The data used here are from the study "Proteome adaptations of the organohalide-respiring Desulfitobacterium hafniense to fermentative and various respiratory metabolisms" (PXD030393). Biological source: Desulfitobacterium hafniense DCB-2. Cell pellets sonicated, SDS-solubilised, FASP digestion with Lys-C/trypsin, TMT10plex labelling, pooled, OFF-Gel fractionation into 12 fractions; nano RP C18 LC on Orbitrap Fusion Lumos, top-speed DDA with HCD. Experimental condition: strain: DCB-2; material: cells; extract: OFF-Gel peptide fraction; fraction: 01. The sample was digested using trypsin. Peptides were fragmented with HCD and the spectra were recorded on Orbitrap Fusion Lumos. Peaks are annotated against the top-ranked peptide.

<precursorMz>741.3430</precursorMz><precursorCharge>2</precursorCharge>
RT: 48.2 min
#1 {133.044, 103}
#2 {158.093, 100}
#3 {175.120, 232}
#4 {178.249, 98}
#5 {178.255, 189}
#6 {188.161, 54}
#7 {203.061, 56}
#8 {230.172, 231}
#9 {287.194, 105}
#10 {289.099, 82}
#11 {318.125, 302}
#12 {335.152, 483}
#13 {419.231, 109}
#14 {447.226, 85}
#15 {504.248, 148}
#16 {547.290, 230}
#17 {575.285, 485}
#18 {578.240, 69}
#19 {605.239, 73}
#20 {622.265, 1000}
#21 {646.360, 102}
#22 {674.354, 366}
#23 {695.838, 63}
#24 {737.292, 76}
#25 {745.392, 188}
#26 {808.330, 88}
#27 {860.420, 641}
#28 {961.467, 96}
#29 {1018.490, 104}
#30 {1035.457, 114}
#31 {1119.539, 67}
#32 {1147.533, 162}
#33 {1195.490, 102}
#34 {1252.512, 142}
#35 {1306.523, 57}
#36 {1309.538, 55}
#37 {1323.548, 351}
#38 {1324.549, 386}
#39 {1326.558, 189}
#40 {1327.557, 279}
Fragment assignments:
Imm-C(cam)	133.044
y1-NH3	158.093
y1	175.120
whole tag	230.172
b1	287.194
internal-C(cam)GA	289.099
y2-NH3	318.125
y2	335.152
a2	419.231
b2	447.226
b3	504.248
a4	547.290
b4	575.285
y5-NH3	605.239
y5	622.265
a5	646.360
b5	674.354
y6	737.292
b6	745.392
y7	808.330
b7	860.420
b8	961.467
b9	1018.490
y10	1035.457
a10	1119.539
b10	1147.533
y11	1195.490
Peptide call: (tmt)-GC(cam)GAVADTGEC(cam)R
How sure: 99%
Modified residues: a TMT 6/10/11-plex tag on the N-terminus, carbamidomethylation on C2 and carbamidomethylation on C11; Chemical formula: C54[13C]4H97N18[15N]O22S2; Theoretical neutral mass: 1480.6602 Da; Matched intensity: 75%; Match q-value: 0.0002; Protein match: Adenylate cyclase (Dhaf_2542, B8FUF5); Species: Desulfitobacterium hafniense; Order not shown by the fragments: none